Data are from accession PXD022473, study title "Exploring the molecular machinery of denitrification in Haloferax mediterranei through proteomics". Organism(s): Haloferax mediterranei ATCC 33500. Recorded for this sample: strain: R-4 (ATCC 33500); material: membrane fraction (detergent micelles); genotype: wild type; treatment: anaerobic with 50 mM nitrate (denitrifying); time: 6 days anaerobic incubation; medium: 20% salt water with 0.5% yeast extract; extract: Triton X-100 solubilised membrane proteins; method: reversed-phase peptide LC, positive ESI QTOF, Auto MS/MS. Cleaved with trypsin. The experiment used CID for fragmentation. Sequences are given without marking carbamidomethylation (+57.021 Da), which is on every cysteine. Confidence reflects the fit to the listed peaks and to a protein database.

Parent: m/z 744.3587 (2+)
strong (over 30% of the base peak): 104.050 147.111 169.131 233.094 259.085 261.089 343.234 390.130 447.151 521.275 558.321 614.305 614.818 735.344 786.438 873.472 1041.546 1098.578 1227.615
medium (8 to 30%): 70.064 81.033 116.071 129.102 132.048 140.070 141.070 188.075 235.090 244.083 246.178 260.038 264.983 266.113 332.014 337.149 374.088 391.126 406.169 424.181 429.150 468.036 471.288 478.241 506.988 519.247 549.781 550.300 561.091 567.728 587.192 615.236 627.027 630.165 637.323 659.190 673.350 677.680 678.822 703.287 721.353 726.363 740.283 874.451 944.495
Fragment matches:
70.064,Imm-P
104.050,Imm-M
129.102,y1-H2O
147.111,y1
233.094,a2
246.178,y2
261.089,b2
343.234,y3
390.130,b3
429.150,b4-H2O
447.151,b4
471.288,y5
521.275,y11²⁺
549.781,y12²⁺
558.321,y6
614.305,y13²⁺
615.236,b6
673.350,y7
678.822,y14²⁺
735.344,p-H2O²⁺
786.438,y8
873.472,y9
944.495,y10
1041.546,y11
1098.578,y12
1227.615,y13
Possible sequences: {"MEEGPASLDSGAPVK": 0.99}
Mods: none
Monoisotopic mass: 1486.6974 Da
Precursor mass error: +3.7 ppm
Cleavages seen: 13 of 14
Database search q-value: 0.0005
Taxon: Haloferax mediterranei
Observed mass: 1486.703 Da
Order not fixed by the main ion series: G11-A12